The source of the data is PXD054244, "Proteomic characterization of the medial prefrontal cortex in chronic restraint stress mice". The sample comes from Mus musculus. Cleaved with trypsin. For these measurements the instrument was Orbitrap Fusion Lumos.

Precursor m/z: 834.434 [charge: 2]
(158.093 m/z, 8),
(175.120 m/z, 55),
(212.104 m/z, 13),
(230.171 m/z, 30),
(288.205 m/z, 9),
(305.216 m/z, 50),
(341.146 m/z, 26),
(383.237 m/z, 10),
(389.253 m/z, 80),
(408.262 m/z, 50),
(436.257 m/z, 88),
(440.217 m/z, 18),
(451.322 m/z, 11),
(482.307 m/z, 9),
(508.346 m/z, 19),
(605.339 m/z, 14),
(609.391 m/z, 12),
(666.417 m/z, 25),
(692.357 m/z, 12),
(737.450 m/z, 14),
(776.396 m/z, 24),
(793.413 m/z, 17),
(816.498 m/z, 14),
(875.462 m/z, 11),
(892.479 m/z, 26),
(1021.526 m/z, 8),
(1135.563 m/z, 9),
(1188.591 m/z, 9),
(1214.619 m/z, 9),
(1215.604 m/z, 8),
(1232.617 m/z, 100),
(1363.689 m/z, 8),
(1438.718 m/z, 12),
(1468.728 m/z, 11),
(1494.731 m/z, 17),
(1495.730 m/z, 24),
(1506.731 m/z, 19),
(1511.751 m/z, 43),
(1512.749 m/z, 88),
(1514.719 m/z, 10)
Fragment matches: 1232.617 is y11; 436.257 is b1; 389.253 is y3; 175.120 is y1; 408.262 is a1; 305.216 is intact tag; 892.479 is y8; 341.146 is internal PNE; 776.396 is b4; 440.217 is internal PNEV; 793.413 is y7; 212.104 is internal PN; 692.357 is y6; 875.462 is b5; 1135.563 is y10; 288.205 is y2; 1021.526 is y9; 158.093 is y1-NH3
ID: (+304.21)-MPNEVTSTDTIR
Probability: 99%
PTMs: a TMTpro tag on the N-terminus | Backbone bonds with an ion: 9 of 11 | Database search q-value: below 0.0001 | Measured neutral mass: 1666.853 Da | Stretches of unproven order: S7-D9